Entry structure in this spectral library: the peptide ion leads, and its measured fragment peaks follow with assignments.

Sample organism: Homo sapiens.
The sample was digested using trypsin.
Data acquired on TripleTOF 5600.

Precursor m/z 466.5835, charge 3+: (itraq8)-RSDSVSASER
(112.086, 13)
(141.097, 11)
(153.110, 19)
(158.089, 38)
(159.108, 15)
(160.088, 15)
(161.109, 11)
(162.098, 13)
(163.105, 23)
(175.121, 57) [y1]
(187.110, 10) [internal-SV]
(201.186, 21)
(203.182, 10)
(219.188, 15)
(228.098, 10)
(303.182, 11)
(374.172, 19) [y3-NH3]
(391.196, 13) [y3]
(444.288, 19)
(459.260, 12)
(459.745, 10) [b6-H2O^2+]
(462.226, 15) [y4]
(469.255, 13)
(504.271, 10) [b7^2+]
(547.795, 8) [b8^2+]
(549.269, 24) [y5]
(591.382, 10)
(612.307, 8) [b9^2+]
(646.338, 25) [b3-NH3]
(648.333, 11) [y6]
(663.373, 42) [b3]
(715.401, 10)
(735.370, 31) [y7]
(750.395, 8) [b4]
(750.420, 13)
(849.479, 10) [b5]
(919.426, 11) [y9-H2O]
(936.516, 8) [b6]
(937.418, 10) [y9]
(1397.732, 100) [precursor]
Match confidence: 99%

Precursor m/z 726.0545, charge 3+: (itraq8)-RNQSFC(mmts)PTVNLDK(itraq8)
(110.073, 22)
(129.103, 17)
(136.078, 30)
(141.096, 25)
(143.101, 36)
(145.107, 38)
(147.111, 17)
(161.114, 22)
(171.114, 17)
(181.098, 22)
(187.128, 15)
(200.138, 15)
(201.184, 100)
(203.185, 41)
(205.193, 35)
(219.196, 37)
(221.198, 18)
(244.097, 17)
(274.690, 17)
(305.214, 22) [whole tag]
(451.315, 96) [y1]
(455.259, 15)
(469.255, 17) [b5^2+]
(543.761, 22) [b6^2+]
(548.370, 84)
(566.346, 45) [y2]
(676.379, 20)
(679.429, 18) [y3]
(790.444, 24) [b4]
(793.478, 33) [y4]
(796.947, 15)
(909.520, 18) [a5]
(937.527, 17) [b5]
(1006.529, 24)
(1007.560, 28)
(1058.497, 20)
(1266.603, 18) [b8-H2O]
(1284.596, 33) [b8]
(1479.810, 29)
(2176.138, 18) [precursor]
Match confidence: 99%

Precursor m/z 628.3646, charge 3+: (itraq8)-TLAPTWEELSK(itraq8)
(130.066, 26)
(141.096, 12)
(143.102, 16)
(145.105, 15)
(147.110, 15)
(159.093, 87) [immonium W]
(170.059, 11)
(201.183, 48)
(203.185, 30)
(205.193, 12)
(213.089, 10)
(219.194, 33)
(221.195, 20)
(223.201, 10)
(259.094, 12) [internal-EE]
(281.125, 13)
(305.212, 16) [whole tag]
(316.132, 10)
(362.237, 11)
(388.250, 31)
(406.258, 18) [b1]
(418.299, 25)
(451.317, 90) [y1]
(491.349, 12) [a2]
(501.331, 15) [b2-H2O]
(519.340, 46) [b2]
(538.348, 93) [y2]
(548.369, 24)
(572.369, 10) [b3-H2O]
(590.381, 100) [b3]
(597.316, 12)
(651.432, 31) [y3]
(652.374, 10)
(678.436, 10)
(710.397, 10)
(770.479, 28) [b5-H2O]
(780.475, 17) [y4]
(788.484, 27) [b5]
(974.565, 13) [b6]
(1232.662, 10) [b8]
Match confidence: 99%

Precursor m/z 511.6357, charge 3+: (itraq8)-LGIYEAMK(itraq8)
(102.054, 8) [immonium E]
(104.053, 9) [immonium M]
(110.073, 8)
(136.076, 100) [immonium Y]
(141.093, 18)
(143.100, 21)
(145.106, 21)
(147.043, 7)
(147.110, 18)
(149.117, 9)
(175.119, 9)
(201.182, 50)
(203.185, 29)
(205.190, 13)
(215.124, 11)
(219.192, 21)
(221.196, 15)
(265.119, 8) [internal-YE-CO]
(293.114, 18) [internal-YE]
(304.217, 6)
(305.210, 27) [whole tag]
(376.253, 11)
(390.305, 7) [a1]
(418.296, 42) [b1]
(420.239, 16)
(440.270, 11)
(451.314, 95) [y1]
(475.316, 78) [b2]
(523.319, 8)
(533.321, 7)
(560.411, 26) [a3]
(564.390, 14)
(566.344, 7)
(582.363, 15) [y2]
(588.401, 76) [b3]
(594.361, 10)
(653.391, 16) [y3]
(751.467, 24) [b4]
(854.465, 10)
(880.514, 21) [b5]
Match confidence: 99%

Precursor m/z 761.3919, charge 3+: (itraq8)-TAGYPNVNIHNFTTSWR
(110.071, 43) [immonium H]
(136.077, 22) [immonium Y]
(139.089, 22)
(141.097, 43)
(143.101, 44)
(145.105, 34)
(157.096, 19)
(158.092, 15) [y1-NH3]
(159.089, 16) [immonium W]
(175.118, 40) [y1]
(201.184, 100)
(203.181, 28)
(205.195, 16)
(212.104, 43)
(219.190, 51)
(259.095, 19)
(298.137, 15)
(305.211, 22) [whole tag]
(323.223, 21)
(362.230, 19)
(388.259, 25)
(406.263, 22) [b1]
(418.297, 37)
(451.327, 28)
(477.295, 25) [b2]
(534.315, 53) [b3]
(617.854, 16)
(669.381, 28) [a4]
(689.276, 25)
(697.383, 80) [b4]
(698.360, 16)
(725.256, 81)
(797.403, 50) [y6]
(886.446, 19)
(908.471, 19) [b6]
(911.436, 59) [y7]
(912.462, 28)
(1048.445, 19)
(1048.521, 44)
(1121.576, 16) [b8]
Match confidence: 99%

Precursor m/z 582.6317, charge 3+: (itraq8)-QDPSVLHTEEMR
(110.071, 48) [immonium H]
(141.095, 7)
(143.101, 11)
(145.106, 13)
(153.109, 9)
(157.097, 9) [internal-PS-CO]
(158.095, 12) [y1-NH3]
(159.105, 8)
(161.108, 9)
(166.105, 7)
(167.082, 14) [internal-PS-H2O]
(175.119, 23) [y1]
(185.093, 10) [internal-PS]
(195.087, 7)
(201.181, 18)
(219.196, 12)
(231.101, 7)
(251.152, 15) [internal-LH]
(284.161, 7) [internal-PSV]
(305.216, 8)
(306.160, 39) [y2]
(432.284, 7)
(433.267, 31) [b1]
(435.209, 12) [y3]
(531.268, 7) [b2-NH3]
(547.304, 7)
(548.298, 100) [b2]
(564.255, 15) [y4]
(665.289, 30) [y5]
(714.368, 19) [b4-H2O]
(732.380, 14) [b4]
(802.344, 7)
(802.352, 45) [y6]
(803.465, 8)
(831.450, 12) [b5]
(915.427, 17) [y7]
(944.534, 11) [b6]
(1014.508, 9) [y8]
(1163.709, 20)
(1745.870, 16) [precursor]
Match confidence: 99%